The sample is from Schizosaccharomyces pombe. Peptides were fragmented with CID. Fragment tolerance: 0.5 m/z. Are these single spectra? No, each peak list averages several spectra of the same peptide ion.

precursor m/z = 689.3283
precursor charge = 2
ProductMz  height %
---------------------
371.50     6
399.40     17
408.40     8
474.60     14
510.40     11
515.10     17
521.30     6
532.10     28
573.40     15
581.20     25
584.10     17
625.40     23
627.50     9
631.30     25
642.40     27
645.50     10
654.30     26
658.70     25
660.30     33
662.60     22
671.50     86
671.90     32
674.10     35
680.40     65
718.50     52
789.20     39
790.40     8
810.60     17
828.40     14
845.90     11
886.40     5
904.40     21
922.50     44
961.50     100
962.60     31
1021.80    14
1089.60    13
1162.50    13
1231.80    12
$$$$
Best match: DTSLGDASVNEAAK
Assignment confidence: 99%
Calculated mass: 1376.6420 Da; Source protein: CRAL-TRIO domain-containing protein C23B6.04c (SPCC23B6.04c, Q9UU99); Organism: Schizosaccharomyces pombe; Residues whose order the peaks leave open: D1-T2, S3-L4, N10-E11, A12-K14
Peak annotations: y5-NH3 = 515.10, y5 = 532.10, y12 2+ = 581.20, y6 = 631.30, b7 = 660.30, prec-H2O 2+ = 680.40, y7 = 718.50, y8 = 789.20, b9-H2O = 828.40, y9-H2O = 886.40, y9 = 904.40, y10 = 961.50, y10 13C = 962.60, b11 = 1089.60